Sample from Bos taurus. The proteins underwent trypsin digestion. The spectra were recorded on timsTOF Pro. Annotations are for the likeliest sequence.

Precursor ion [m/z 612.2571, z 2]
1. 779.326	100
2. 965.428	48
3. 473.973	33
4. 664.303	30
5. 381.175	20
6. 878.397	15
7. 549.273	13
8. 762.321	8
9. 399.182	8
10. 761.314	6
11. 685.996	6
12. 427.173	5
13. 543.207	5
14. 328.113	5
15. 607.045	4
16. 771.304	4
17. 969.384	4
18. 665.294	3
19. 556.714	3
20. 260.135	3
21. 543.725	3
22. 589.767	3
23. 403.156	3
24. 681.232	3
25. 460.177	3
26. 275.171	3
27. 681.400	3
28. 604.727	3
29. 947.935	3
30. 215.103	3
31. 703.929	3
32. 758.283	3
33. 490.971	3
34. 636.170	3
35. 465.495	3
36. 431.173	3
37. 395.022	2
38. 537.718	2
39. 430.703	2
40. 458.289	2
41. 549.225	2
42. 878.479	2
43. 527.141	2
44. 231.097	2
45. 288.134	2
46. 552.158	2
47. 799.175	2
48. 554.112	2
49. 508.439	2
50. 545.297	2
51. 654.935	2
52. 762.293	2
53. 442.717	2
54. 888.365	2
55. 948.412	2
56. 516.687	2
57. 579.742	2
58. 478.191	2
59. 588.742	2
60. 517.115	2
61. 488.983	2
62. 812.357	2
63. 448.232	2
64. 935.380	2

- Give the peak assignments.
  - y3 +WSR, 448.232
- y4 +T, 549.273
- y5 +D, 664.303
- y6 +D, 779.326
- y7 +V, 878.397
- y8 +S, 965.428
- y6-H2O, 761.314
- y6-NH3, 762.293
- y7-H2O++, 430.703
- y8-NH3, 948.412
- b3-H2O, 328.113
- b7-H2O, 758.283
- a2, 231.097
- int(VD), 215.103
- int(TW), 288.134
- int(DTW), 403.156
- int(ESVD), 431.173

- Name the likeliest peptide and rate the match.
  #1 EESVDDTWSR | near certain

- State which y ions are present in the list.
  y3, y4, y5, y6, y7 and y8.

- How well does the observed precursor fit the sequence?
  Compared with the calculated m/z (612.2624), the error amounts to -8.6 ppm.

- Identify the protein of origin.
  Aminopeptidase (ENPEP, F1MEM5), residues 266 to 275.

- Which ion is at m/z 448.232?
  mz=448.232; ion=y3; description=the last 3 residues (WSR), charge 1+